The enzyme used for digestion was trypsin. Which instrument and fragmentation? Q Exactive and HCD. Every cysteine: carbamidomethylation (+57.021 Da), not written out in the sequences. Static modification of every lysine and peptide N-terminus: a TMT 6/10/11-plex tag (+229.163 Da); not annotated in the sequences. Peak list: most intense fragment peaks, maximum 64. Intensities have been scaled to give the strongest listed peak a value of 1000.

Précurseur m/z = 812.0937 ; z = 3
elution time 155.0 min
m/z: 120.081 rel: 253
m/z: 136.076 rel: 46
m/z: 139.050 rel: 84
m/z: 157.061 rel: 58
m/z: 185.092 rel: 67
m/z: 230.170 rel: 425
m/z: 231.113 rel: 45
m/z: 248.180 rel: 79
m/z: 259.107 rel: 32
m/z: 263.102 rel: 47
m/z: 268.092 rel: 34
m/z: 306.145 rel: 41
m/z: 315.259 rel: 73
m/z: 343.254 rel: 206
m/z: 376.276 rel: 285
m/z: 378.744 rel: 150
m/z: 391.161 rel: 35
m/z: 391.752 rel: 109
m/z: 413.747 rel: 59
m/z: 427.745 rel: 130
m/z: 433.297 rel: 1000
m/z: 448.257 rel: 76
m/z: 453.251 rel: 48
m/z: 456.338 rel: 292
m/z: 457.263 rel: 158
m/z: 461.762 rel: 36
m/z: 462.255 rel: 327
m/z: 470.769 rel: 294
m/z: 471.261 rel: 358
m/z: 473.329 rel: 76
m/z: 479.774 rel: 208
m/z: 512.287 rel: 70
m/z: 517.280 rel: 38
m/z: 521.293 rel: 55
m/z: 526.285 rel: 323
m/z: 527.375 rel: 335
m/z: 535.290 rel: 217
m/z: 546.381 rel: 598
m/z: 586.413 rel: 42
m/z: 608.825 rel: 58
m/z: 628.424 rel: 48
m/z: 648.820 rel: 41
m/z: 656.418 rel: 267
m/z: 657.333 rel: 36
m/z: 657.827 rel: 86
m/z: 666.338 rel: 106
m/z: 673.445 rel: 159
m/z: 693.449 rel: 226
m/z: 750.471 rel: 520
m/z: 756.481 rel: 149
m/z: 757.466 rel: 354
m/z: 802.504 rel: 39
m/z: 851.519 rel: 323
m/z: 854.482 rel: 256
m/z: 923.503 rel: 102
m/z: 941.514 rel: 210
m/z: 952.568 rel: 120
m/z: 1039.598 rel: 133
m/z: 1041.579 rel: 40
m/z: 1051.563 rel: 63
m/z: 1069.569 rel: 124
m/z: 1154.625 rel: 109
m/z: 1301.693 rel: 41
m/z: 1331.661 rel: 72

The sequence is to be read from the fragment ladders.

Neutral mass 2433.259 Da (precursor m/z 812.0937, 3+).

For the y series, read from the C-terminus and start from water plus a proton (19.018):
y1 376.276: +357.258 = K(+229.16)
y2 433.297: +57.021 = G
y3 546.381: +113.084 = L/I
y4 693.449: +147.068 = F
y5 750.471: +57.022 = G
y6 851.519: +101.048 = T
y7 952.568: +101.049 = T
y8 1039.598: +87.030 = S
y9 1154.625: +115.027 = D
y10 1301.693: +147.068 = F
MH+ minus the last y ion: 1132.57 = a gap that this step does not resolve

Take a proton (1.007) as the start and read the b series from the N-terminus:
b1 343.254: +342.247 = L/I with the terminal +229.16
b2 456.338: +113.084 = L/I
b3 527.375: +71.037 = A
b4 656.418: +129.043 = E

Given the precursor mass, the b ion at 656.418 and the y ion at 1301.693 break bonds that are 477.16 apart: a gap that this step does not resolve

So far the sequence reads LLAE(477.16 Da)FDSTTGFLGK, with masses in place of the unread parts. Read L as L or I.

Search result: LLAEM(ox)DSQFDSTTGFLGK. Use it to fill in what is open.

477.16 Da is M(ox)DSQ, whose residues add up to 477.153.
Peptide mass: 2433.250 Da (calculated).

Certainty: 99%
Peak identities: 376.276 (y1), 433.297 (y2), 546.381 (y3), 693.449 (y4), 750.471 (y5), 851.519 (y6), 952.568 (y7), 1039.598 (y8), 1154.625 (y9), 1301.693 (y10), 343.254 (b1), 456.338 (b2), 527.375 (b3), 656.418 (b4), 854.482 (b6-CH4SO), 941.514 (b7-CH4SO), 1069.569 (b8-CH4SO), 1331.661 (b10-CH4SO), 315.259 (a1), 628.424 (a4), 263.102 (int. FD), 306.145 (int. TGF), 391.161 (int. QFD), 120.081 (immonium F), 230.170 (tag ion)